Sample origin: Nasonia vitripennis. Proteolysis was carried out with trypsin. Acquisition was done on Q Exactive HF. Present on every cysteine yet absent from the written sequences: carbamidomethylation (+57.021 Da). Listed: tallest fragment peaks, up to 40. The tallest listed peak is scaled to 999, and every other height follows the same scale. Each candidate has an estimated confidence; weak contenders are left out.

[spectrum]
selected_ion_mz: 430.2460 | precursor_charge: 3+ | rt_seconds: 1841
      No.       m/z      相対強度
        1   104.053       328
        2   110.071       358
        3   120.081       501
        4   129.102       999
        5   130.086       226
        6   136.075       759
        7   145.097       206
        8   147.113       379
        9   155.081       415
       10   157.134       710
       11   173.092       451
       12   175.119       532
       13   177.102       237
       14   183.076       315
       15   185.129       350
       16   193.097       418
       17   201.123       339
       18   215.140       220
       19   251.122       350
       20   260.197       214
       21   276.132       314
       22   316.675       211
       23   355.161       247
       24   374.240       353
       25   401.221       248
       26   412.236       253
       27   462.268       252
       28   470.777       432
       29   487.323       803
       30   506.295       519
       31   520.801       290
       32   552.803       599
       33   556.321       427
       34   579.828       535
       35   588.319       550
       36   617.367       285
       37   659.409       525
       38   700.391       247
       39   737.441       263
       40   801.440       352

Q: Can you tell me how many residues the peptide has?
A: Number of residues: 11.

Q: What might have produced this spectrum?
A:
1) IAGFVTHLM[+15.9949]KR [99%]

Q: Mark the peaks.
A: 104.053 is immonium M; 110.071 is immonium H; 120.081 is immonium F; 157.134 is a2; 175.119 is y1; 185.129 is b2; 276.132 is internal AGF; 401.221 is y6^2; 520.801 is y9-CH4SO^2; 552.803 is y9^2; 556.321 is y10-CH4SO^2; 588.319 is y10^2; 700.391 is y5; 737.441 is y6-CH4SO; 801.440 is y6

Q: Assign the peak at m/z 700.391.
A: m/z 700.391 is labelled y5, which refers to the last 5 residues (HLMKR), charge 1+.